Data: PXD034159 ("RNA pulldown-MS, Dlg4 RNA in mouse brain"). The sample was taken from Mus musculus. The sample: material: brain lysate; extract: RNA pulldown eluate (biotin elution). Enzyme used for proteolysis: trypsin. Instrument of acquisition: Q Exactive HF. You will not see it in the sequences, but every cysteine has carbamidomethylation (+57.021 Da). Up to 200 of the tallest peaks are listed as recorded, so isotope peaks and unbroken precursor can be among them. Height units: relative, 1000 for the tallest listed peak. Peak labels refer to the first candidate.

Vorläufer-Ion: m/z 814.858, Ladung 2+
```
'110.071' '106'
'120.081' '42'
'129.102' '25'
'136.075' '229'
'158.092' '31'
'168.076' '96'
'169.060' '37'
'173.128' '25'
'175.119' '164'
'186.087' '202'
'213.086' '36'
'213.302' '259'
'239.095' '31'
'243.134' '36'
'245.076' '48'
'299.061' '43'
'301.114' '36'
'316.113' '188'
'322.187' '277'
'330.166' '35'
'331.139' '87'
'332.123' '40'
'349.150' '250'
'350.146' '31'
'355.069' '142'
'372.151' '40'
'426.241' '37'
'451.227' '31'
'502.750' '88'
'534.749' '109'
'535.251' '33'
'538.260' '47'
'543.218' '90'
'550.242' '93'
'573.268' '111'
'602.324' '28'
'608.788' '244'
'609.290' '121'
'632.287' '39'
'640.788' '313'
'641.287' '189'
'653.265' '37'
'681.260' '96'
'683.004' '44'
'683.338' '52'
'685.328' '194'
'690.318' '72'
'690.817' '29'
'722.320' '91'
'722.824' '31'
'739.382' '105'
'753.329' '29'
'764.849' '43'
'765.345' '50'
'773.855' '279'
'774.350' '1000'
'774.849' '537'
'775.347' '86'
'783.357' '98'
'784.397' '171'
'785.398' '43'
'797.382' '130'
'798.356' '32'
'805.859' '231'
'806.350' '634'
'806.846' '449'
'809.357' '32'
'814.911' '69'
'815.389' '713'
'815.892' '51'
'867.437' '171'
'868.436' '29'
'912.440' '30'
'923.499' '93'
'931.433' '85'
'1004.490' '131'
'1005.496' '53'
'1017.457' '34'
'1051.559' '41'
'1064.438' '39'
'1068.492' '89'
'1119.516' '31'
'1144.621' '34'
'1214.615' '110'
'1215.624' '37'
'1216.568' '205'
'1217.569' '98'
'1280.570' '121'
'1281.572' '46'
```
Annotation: 175.12 -> y(1)+ +R, 322.19 -> y(2)+ +F, 451.23 -> y(3)+ +E, 538.26 -> y(4)+ +S, 685.33 -> y(5)+ +F, 784.40 -> y(6)+ +V, 931.43 -> y(7)+ +M(+15.99), 1068.49 -> y(8)+ +H, 534.75 -> y(8)++, 1280.57 -> y(10)+ +PD, 640.79 -> y(10)++, 722.32 -> y(11)++ +Y, 186.09 -> b(2)+ +QG, 349.15 -> b(3)+ +Y, 867.44 -> y(7)-CH4SO+, 1004.49 -> y(8)-CH4SO+, 502.75 -> y(8)-CH4SO++, 1119.52 -> y(9)-CH4SO+, 1216.57 -> y(10)-CH4SO+, 608.79 -> y(10)-CH4SO++, 690.32 -> y(11)-CH4SO++, 168.08 -> b(2)-H2O+, 169.06 -> b(2)-NH3+, 331.14 -> b(3)-H2O+, 332.12 -> b(3)-NH3+, 543.22 -> b(5)-H2O+, 681.26 -> b(6)-NH3+, 158.09 -> a(2)+, 805.86 -> parent-H2O++, 806.35 -> parent-NH3++, 213.09 -> internal PD, 350.15 -> internal PDH, 110.07 -> imm(H), 120.08 -> imm(F), 136.08 -> imm(Y), 535.25 -> y(8)++ isotope, 609.29 -> y(10)-CH4SO++ isotope, 641.29 -> y(10)++ isotope, 690.82 -> y(11)-CH4SO++ isotope, 722.82 -> y(11)++ isotope, 785.40 -> y(6)+ isotope, 806.85 -> parent-NH3++ isotope, 868.44 -> y(7)-CH4SO+ isotope, 1005.50 -> y(8)-CH4SO+ isotope, 1217.57 -> y(10)-CH4SO+ isotope, 1281.57 -> y(10)+ isotope
Candidate peptides:
* QGYPDHM(+15.99)VFSEFR (0.99)
PTMs: oxidation on M7
Monoisotopic mass: 1627.7089 Da
Share of listed intensity explained: 54%
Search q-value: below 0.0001
Protein match: Unconventional myosin-XVIIIa (Myo18a, Q9JMH9)
Order not fixed by the main ion series: Q1-G2, P4-D5